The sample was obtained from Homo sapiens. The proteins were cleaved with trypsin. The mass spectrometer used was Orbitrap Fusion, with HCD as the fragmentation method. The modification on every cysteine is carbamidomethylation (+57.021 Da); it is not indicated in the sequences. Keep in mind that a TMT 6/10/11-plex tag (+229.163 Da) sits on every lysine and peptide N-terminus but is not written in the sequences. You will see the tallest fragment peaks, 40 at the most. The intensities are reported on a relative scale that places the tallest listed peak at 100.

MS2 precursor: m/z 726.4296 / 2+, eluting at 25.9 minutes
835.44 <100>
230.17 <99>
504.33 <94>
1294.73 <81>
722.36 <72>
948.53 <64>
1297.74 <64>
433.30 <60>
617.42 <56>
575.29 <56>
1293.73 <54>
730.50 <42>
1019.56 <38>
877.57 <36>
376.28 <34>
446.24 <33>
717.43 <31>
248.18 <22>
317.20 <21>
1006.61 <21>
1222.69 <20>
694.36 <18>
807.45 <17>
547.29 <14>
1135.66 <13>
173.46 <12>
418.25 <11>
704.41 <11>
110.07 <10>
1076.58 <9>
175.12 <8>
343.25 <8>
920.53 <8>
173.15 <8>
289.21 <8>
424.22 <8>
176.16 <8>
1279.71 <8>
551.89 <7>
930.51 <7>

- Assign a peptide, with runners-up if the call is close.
  SEEFLIAGK
Match probability: 0.99
Not ruled out: none

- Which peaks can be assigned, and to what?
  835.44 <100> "b5"
230.17 <99> "whole tag"
504.33 <94> "y3"
1294.73 <81> "?"
722.36 <72> "b4"
948.53 <64> "b6"
1297.74 <64> "?"
433.30 <60> "y2"
617.42 <56> "y4"
575.29 <56> "b3"
1293.73 <54> "?"
730.50 <42> "y5"
1019.56 <38> "b7"
877.57 <36> "y6"
376.28 <34> "y1"
446.24 <33> "b2"
717.43 <31> "parent-H2O^2"
248.18 <22> "?"
317.20 <21> "b1"
1006.61 <21> "y7"
1222.69 <20> "?"
694.36 <18> "a4"
807.45 <17> "a5"
547.29 <14> "a3"
1135.66 <13> "y8"
173.46 <12> "?"
418.25 <11> "a2"
704.41 <11> "?"
110.07 <10> "?"
1076.58 <9> "b8"
175.12 <8> "?"
343.25 <8> "?"
920.53 <8> "a6"
173.15 <8> "?"
289.21 <8> "a1"
424.22 <8> "?"
176.16 <8> "?"
1279.71 <8> "?"
551.89 <7> "?"
930.51 <7> "b6-H2O"

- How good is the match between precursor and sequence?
  The calculated m/z is 726.4291, so the error is +0.6 ppm.

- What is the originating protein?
  Metalloproteinase inhibitor 1 (TIMP1, P01033), residues 103 to 111.